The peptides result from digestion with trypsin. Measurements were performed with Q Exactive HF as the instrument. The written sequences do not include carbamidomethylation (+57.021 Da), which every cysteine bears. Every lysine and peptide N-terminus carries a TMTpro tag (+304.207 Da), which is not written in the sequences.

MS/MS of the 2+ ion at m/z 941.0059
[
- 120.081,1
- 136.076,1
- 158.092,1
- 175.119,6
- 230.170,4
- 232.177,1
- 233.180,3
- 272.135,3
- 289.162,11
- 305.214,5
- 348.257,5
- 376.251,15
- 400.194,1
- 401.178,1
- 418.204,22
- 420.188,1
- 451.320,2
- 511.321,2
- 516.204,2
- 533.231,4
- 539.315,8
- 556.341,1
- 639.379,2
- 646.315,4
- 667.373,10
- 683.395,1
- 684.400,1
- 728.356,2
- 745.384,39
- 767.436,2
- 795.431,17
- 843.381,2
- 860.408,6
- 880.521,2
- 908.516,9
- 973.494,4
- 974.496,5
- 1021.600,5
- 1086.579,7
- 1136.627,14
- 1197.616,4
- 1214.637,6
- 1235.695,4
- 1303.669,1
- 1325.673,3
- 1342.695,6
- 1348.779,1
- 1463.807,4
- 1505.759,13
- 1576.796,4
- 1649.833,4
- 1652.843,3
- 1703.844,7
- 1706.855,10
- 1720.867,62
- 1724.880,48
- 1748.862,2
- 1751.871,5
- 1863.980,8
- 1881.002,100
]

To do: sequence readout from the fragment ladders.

The precursor is at m/z 941.0059, its charge is 2+, and its neutral mass is 1879.997 Da.

y-ion series, C-terminus onward, starting at 19.018 (water plus a proton):
y1 175.119: +156.101 = R
y2 289.162: +114.043 = N
y3 418.204: +129.042 = E
y4 533.231: +115.027 = D
y5 646.315: +113.084 = L/I
y6 745.384: +99.069 = V
y7 860.408: +115.024 = D
y8 973.494: +113.086 = L/I
y9 1086.579: +113.085 = L/I
y10 1214.637: +128.058 = Q
y11 1342.695: +128.058 = Q
y12 1505.759: +163.064 = Y
Last y -> MH+ (whole peptide): 375.25 = A with the terminal +304.21

b ions read from the N-terminal end; the starting point is a proton (1.007):
b1 376.251: +375.244 = A with the terminal +304.21
b2 539.315: +163.064 = Y
b3 667.373: +128.058 = Q
b4 795.431: +128.058 = Q
b5 908.516: +113.085 = L/I
b6 1021.600: +113.084 = L/I
b7 1136.627: +115.027 = D
b8 1235.695: +99.068 = V
b9 1348.779: +113.084 = L/I
b10 1463.807: +115.028 = D
MH+ minus water minus the last b ion: 399.19 = unidentified residues

Match = AYQQILDVLDENR, mass (calc.) = 1879.996 Da. Caveat: nothing in these steps tells L from I.

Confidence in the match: secure, 99%
Labelled peaks: y1 +R at 175.119; y2 +N at 289.162; y3 +E at 418.204; y4 +D at 533.231; y5 +L at 646.315; y6 +V at 745.384; y7 +D at 860.408; y8 +L at 973.494; y9 +I at 1086.579; y10 +Q at 1214.637; y11 +Q at 1342.695; y12 +Y at 1505.759; b1 +A at 376.251; b2 +Y at 539.315; b3 +Q at 667.373; b4 +Q at 795.431; b5 +I at 908.516; b6 +L at 1021.600; b7 +D at 1136.627; b8 +V at 1235.695; b9 +L at 1348.779; b10 +D at 1463.807; y1-NH3 at 158.092; y2-NH3 at 272.135; y3-H2O at 400.194; y3-NH3 at 401.178; y4-NH3 at 516.204; y6-NH3 at 728.356; y7-NH3 at 843.381; y10-NH3 at 1197.616; y11-NH3 at 1325.673; a1 at 348.257; a2 at 511.321; a3 at 639.379; a4 at 767.436; a5 at 880.521; precursor at 1881.002; int. YQQ at 420.188; imm. Y at 136.076; cleaved tag at 305.214